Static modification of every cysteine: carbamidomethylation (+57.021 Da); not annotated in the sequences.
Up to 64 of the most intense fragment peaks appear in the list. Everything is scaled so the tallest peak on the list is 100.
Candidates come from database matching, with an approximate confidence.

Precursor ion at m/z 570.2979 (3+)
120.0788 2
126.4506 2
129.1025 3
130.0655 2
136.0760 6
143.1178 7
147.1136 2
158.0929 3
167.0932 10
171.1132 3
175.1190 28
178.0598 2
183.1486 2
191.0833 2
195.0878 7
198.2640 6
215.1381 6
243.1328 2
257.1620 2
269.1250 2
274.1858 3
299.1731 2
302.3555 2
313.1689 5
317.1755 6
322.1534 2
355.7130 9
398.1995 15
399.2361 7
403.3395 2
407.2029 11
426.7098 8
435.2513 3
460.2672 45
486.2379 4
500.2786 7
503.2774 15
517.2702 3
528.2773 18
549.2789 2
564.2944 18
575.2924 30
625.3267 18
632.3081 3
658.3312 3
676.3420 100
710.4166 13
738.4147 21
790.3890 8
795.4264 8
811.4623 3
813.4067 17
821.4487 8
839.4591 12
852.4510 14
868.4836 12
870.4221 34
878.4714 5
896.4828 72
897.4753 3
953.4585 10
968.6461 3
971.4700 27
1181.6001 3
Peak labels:
175.1190	y1
274.1858	y2
460.2672	y3
575.2924	y4
676.3420	y5
813.4067	y6
407.2029	y6^2
870.4221	y7
971.4700	y8
486.2379	y8^2
1181.6001	y10
243.1328	b2
399.2361	b3
528.2773	b4
625.3267	b5
313.1689	b5^2
738.4147	b6
839.4591	b7
896.4828	b8
517.2702	b9^2
158.0929	y1-NH3
257.1620	y2-NH3
658.3312	y5-H2O
398.1995	y6-H2O^2
426.7098	y7-H2O^2
953.4585	y8-H2O
821.4487	b7-H2O
878.4714	b8-H2O
215.1381	a2
500.2786	a4
710.4166	a6
811.4623	a7
868.4836	a8
564.2944	precursor-H2O^3
167.0932	internal GH-CO
195.0878	internal GH
Possible sequences:
  LEREPLTGHTDWVR | 99%
PTMs: none
Error: +1.5 ppm
Bonds covered: 12 of 13
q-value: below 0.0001
Protein match: Protein transport protein SEC13 (SMACR_00646, A0A8S8ZSZ9)
Position in protein: 204-217
Species: Sordaria macrospora

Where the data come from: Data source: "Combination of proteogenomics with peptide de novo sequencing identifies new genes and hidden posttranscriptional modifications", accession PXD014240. The sample was sourced from Sordaria macrospora. The sample: strain: R19027 (wild type); genotype: wild type; genome: PRJNA391581; material: mycelium; time: 7 days; medium: BMM liquid medium; method: trypsin digestion, pH 8. Digestion protease: trypsin.